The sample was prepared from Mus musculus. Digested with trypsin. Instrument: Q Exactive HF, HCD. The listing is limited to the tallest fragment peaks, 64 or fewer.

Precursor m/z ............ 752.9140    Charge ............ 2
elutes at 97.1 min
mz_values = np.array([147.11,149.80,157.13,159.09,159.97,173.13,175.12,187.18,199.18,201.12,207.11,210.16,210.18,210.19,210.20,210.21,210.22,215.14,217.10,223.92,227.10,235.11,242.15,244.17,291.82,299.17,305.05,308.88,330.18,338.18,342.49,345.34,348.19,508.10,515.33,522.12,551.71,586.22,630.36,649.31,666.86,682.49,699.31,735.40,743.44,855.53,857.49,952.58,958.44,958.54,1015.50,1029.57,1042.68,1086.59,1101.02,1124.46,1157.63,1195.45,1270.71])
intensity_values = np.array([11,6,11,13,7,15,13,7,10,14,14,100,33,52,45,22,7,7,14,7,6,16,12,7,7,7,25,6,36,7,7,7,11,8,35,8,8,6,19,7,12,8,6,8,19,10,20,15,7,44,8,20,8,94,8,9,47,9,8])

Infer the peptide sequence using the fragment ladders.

The neutral mass is 1503.813 Da for the 2+ precursor at m/z 752.9140.

Start at 19.018 (water plus a proton) and follow the y series from the C-terminus:
y1 175.12: +156.10 = R
y(n) 515.33: +340.21 = a gap, not read here
y(n) 630.36: +115.03 = possibly D
y(n) 743.44: +113.08 = L/I
y(n) 857.49: +114.05 = N
y(n) 958.54: +101.05 = T
y(n) 1029.57: +71.03 = A
y(n) 1086.59: +57.02 = G
y(n) 1157.63: +71.04 = A
y(n) 1270.71: +113.08 = L/I
The whole peptide (MH+) lies 234.11 above the last y ion, matching perhaps A + Y, or F + S, or H + P (order unknown)

Series: b; read from: N-terminus; start: a proton (1.007):
b2 235.11: +234.10 = perhaps A + Y, or F + S, or H + P (order unknown)
b3 348.19: +113.08 = L/I

These singly charged ions give only part of the sequence: {234.10}LAGATNL{115.03}{340.21}R. L stands for leucine or isoleucine, which have the same mass.

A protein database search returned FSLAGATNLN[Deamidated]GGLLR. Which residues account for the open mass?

234.10 Da is FS, whose residues add up to 234.100.
115.03 Da is N[Deamidated], whose residues add up to 115.027.
340.21 Da is GGLL, whose residues add up to 340.211.
Its calculated mass is 1503.805 Da, and the precursor gives 1503.813.

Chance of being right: 0.99
Fragment annotation:
internal-SL-CO: 173.13
y1: 175.12
internal-SL: 201.12
a2: 207.11
b2-H2O: 217.10
b2: 235.11
internal-LAG: 242.15
b3-H2O: 330.18
b3: 348.19
y5: 515.33
y6: 630.36
y7: 743.44
y8: 857.49
y9: 958.54
y10: 1029.57
y11: 1086.59
y12: 1157.63
y13: 1270.71